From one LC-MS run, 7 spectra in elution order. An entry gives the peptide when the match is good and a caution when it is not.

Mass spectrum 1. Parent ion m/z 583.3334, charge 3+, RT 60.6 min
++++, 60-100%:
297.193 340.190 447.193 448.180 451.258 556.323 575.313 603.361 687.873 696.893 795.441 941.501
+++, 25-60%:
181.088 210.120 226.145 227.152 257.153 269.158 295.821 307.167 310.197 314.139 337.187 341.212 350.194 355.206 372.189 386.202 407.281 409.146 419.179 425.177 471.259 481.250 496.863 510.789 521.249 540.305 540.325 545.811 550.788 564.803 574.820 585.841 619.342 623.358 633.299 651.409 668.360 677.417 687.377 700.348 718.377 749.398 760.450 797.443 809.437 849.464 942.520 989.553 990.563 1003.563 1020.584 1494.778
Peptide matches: {"DLKPGAPKPKANQQKQ": "90%"}
Annotated peaks: {"y8": 941.501, "y8 2+": 471.259, "y11 2+": 619.342, "y14 2+": 760.450, "b7 2+": 340.190, "y3-NH3": 386.202, "y10-NH3 2+": 575.313, "y13-NH3 2+": 687.873}

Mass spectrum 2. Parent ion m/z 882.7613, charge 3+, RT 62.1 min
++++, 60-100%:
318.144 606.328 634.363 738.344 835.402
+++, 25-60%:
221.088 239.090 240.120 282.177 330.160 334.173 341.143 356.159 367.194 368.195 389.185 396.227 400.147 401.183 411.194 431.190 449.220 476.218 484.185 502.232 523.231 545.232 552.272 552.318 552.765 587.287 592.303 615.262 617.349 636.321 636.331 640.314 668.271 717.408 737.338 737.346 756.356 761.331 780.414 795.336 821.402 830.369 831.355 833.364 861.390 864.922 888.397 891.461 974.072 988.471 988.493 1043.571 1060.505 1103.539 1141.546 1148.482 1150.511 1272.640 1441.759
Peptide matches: {"DPQPLGEPPATPAAVGPTTMASGGGAPMA": "60%"}
Annotated peaks: {"y3": 318.144, "y4": 389.185, "b3": 341.143, "b7": 737.346, "b11": 1103.539, "b15": 1441.759, "y10-H2O": 831.355}

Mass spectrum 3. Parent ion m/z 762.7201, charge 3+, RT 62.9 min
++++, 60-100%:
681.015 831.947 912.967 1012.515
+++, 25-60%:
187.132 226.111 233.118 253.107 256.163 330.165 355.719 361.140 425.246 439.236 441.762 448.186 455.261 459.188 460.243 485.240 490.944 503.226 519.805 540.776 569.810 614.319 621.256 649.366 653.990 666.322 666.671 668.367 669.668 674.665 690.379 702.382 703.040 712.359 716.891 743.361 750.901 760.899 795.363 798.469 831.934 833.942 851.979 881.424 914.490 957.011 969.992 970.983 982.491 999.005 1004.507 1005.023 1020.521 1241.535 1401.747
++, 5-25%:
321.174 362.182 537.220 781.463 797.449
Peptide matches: {"DKKGPAAIQKNYSPYYNTID": "90%"}
Annotated peaks: {"b7": 668.367, "b8": 781.463, "b9 2+": 455.261, "b13": 1401.747, "b16 2+": 912.967, "b17 2+": 969.992, "b18 2+": 1020.521, "y3-H2O": 330.165}

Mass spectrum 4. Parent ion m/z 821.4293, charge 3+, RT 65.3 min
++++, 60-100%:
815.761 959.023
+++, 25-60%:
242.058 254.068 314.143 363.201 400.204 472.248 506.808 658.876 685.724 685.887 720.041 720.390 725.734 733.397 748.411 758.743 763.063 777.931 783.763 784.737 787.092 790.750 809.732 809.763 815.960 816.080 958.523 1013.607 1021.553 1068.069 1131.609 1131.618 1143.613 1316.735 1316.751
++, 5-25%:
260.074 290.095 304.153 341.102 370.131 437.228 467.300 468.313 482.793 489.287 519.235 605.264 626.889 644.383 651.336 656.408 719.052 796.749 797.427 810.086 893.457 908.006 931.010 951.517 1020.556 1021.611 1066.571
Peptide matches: {"DSSSGIGKTGQQPAKKRLNFGQTG": "60%"}
Annotated peaks: {"y9": 1020.556, "y12": 1316.751, "y12 2+": 658.876, "y18 2+": 958.523, "b3": 290.095, "b22 2+": 1143.613, "y6-H2O": 605.264, "y10-NH3": 1131.618, "y14-H2O 2+": 777.931, "p-NH3 3+": 815.761, "y18 2+ iso1": 959.023, "y9 iso1": 1021.553}

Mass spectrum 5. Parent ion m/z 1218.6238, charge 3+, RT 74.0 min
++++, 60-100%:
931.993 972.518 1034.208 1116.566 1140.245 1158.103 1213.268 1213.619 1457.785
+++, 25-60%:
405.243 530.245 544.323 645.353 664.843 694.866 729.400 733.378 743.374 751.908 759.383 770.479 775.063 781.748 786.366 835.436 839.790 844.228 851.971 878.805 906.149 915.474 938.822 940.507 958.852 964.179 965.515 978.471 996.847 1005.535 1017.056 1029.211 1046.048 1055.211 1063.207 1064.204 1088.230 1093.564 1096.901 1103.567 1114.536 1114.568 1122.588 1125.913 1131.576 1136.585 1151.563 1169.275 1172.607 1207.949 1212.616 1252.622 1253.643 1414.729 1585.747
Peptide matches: {"DRVITTSTRTWALPTYNNHLYKQISSASTGASN": "60%"}
Annotated peaks: {"y29 2+": 1585.747, "b12 2+": 694.866, "b16 2+": 931.993, "b18 2+": 1046.048, "b19 2+": 1114.568, "b21 2+": 1252.622, "p-H2O 3+": 1212.616}

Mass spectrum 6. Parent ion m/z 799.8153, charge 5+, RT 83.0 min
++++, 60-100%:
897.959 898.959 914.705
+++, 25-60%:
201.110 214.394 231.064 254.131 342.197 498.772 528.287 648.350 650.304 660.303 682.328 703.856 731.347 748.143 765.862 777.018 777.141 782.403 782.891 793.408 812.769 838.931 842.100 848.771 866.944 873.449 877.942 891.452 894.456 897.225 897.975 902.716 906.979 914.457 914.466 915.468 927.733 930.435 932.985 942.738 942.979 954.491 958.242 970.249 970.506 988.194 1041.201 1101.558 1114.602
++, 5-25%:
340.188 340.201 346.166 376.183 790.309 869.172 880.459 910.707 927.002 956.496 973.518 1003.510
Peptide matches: {"DLLFSRGSPAGM[+15.9949]SVQPKNWLPGPC[+45.9877]YRQQRVSKTKT": "55%"}
Annotated peaks: {"y15 2+": 897.959, "y16 2+": 954.491, "b3": 342.197, "b9": 973.518, "b11": 1101.558, "b17 2+": 894.456, "b9-NH3": 956.496, "b18-NH3 2+": 942.979}

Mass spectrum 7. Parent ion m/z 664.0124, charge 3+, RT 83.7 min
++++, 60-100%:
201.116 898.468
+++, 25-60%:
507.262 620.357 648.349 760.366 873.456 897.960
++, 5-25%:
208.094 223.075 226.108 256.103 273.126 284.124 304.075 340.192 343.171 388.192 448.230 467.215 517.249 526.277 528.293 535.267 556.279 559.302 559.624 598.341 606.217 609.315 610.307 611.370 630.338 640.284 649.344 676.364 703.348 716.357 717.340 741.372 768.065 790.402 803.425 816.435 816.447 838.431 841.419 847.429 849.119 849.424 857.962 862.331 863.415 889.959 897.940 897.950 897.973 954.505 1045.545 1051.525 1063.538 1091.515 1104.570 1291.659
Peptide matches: {"M[Oxidation]KYVFYLGVLAGTFFFA": "60%"}
Annotated peaks: {"y7": 760.366, "y8": 873.456, "b5 2+": 343.171, "b9 2+": 559.302, "y9-H2O": 954.505}

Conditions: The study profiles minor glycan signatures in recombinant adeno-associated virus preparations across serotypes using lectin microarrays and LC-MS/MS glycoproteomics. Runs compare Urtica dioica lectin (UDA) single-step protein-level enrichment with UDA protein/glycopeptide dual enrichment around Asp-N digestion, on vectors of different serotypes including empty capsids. rAAV preparations enriched with Urtica dioica lectin at protein level, optionally Asp-N digested and glycopeptides re-enriched with UDA; LC-MS/MS on timsTOF fleX for glycopeptide identification. Sample details: organism: adeno-associated virus (recombinant vector); material: purified recombinant AAV vector preparation. Protein digestion was performed with Asp-N. MS/MS acquired on timsTOF fleX MALDI-2.